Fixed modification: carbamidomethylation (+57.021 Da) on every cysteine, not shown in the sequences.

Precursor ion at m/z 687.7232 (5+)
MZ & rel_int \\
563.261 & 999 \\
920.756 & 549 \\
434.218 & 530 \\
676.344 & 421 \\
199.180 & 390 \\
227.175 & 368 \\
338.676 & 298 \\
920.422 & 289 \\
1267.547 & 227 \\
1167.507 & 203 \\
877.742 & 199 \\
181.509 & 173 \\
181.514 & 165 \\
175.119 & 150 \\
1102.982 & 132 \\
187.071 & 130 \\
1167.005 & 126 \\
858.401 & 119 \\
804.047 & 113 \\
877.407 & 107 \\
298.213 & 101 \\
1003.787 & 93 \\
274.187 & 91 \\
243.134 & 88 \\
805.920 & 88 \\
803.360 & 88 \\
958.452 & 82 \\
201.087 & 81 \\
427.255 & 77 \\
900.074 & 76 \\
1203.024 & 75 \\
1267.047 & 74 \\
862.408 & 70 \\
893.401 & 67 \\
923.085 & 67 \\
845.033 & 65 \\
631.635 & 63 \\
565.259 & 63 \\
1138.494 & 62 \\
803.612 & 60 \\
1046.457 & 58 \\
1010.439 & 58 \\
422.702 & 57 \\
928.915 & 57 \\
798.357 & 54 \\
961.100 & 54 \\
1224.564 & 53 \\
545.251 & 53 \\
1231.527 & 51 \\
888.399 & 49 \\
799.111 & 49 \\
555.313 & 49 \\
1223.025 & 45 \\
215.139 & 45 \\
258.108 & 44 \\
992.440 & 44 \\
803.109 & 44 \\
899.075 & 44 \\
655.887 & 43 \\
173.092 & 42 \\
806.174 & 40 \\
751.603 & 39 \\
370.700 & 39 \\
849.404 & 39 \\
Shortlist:
  LLAEGANADEADEEGRTALHFAAGYGELECVR - 0.90
Modified residues: only the fixed ones | Precursor mass error: -1.4 ppm | Share of listed intensity explained: 67% | From protein: STI1/HOP DP domain-containing protein (CHLRE_03g173350v5, A0A2K3DX75) | Position in protein: 261-292 | Protein's organism: Chlamydomonas reinhardtii
Interpreted peaks: [(175.12, "y1"), (274.19, "y2"), (434.22, "y3"), (563.26, "y4"), (676.34, "y5"), (338.68, "y5(2+)"), (862.41, "y7"), (1224.56, "y11"), (899.08, "y24(3+)"), (1046.46, "y29(3+)"), (227.18, "b2"), (298.21, "b3"), (427.26, "b4"), (555.31, "b6"), (804.05, "b24(3+)"), (858.40, "b25(3+)"), (877.41, "b26(3+)"), (920.42, "b27(3+)"), (545.25, "y4-H2O"), (422.70, "y7-H2O(2+)"), (199.18, "a2"), (173.09, "int(TA)"), (187.07, "int(EG)"), (201.09, "int(AE)"), (215.14, "int(EL-CO)"), (243.13, "int(EL)"), (258.11, "int(AEG)"), (877.74, "b26(3+) 13C"), (920.76, "b27(3+) 13C")]

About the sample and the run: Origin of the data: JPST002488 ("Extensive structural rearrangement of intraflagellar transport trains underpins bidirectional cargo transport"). The material is from Chlamydomonas reinhardtii. Conditions of this sample: strain: CC-4422 (dhc1b-3, mt+); genotype: dhc1b-3 temperature-sensitive dynein-2 heavy chain mutant; material: cilia; treatment: 34 °C for 10 hours, in situ DSSO cross-linking; medium: Tris-acetate-phosphate (TAP); extract: DSSO cross-linked peptides, size exclusion chromatography fraction; fraction: SEC A4. The peptides result from digestion with trypsin. The mass spectrometer was Orbitrap Eclipse.